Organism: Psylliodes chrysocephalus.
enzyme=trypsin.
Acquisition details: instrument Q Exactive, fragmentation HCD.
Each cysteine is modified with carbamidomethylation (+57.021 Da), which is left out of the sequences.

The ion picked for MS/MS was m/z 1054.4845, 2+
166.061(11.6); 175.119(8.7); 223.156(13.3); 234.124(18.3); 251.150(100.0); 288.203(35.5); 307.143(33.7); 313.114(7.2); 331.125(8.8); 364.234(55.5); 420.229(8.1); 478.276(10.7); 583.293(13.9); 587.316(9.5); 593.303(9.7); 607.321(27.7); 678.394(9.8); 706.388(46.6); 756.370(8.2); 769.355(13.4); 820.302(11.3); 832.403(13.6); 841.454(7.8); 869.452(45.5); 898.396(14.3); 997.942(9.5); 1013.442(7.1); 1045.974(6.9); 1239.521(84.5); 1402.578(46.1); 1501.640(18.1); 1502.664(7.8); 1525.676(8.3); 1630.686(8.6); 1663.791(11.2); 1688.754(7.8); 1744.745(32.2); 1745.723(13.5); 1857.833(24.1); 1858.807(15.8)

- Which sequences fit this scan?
  LHINEVYPEDEGEYICK
Confidence: secure, 99%

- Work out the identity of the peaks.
  307.143 is y2; 420.229 is y3; 583.293 is y4; 769.355 is y6; 898.396 is y7; 1239.521 is y10; 1402.578 is y11; 1501.640 is y12; 1630.686 is y13; 1744.745 is y14; 1857.833 is y15; 997.942 is y16++; 251.150 is b2; 364.234 is b3; 478.276 is b4; 607.321 is b5; 706.388 is b6; 869.452 is b7; 1525.676 is b13; 1688.754 is b14; 223.156 is a2; 678.394 is a6; 841.454 is a7; 1045.974 is prec-NH3++

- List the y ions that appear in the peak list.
  y2, y3, y4, y6, y7, y10, y11, y12, y13, y14, y15 and y16.

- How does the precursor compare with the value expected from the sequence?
  The m/z calculates to 1054.4857, so the error is -1.1 ppm.

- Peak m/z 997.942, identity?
  What appears at m/z 997.942 is y16++, namely the last 16 residues (HINEVYPEDEGEYICK), charge 2+.

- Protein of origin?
  non-specific serine/threonine protein kinase (PSYICH_LOCUS4557, A0A9P0CR31), residues 8659 to 8675.